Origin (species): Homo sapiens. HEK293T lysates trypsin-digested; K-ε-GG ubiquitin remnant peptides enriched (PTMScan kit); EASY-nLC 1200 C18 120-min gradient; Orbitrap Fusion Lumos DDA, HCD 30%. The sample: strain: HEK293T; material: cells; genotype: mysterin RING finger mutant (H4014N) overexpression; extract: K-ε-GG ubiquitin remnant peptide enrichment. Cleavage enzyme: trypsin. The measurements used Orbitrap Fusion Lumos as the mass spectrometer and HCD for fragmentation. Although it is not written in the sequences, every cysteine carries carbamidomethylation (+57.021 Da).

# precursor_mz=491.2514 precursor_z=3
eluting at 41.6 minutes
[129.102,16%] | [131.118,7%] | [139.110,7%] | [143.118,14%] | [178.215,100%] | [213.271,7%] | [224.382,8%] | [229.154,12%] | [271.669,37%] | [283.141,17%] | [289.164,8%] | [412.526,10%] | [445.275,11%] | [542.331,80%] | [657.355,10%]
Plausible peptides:
1) LQK[GG]DDTDPGQLK | 90%
Mass error: +0.6 ppm | Protein match: Origin recognition complex subunit 5 (ORC5, O43913) | Location: 281-292 | Residues whose order the peaks leave open: L1-T6, G9-K12
Peak annotations: 445.28 -> y4 | 542.33 -> y5 | 271.67 -> y5^2 | 657.36 -> y6 | 129.10 -> y1-H2O | 283.14 -> internal PGQ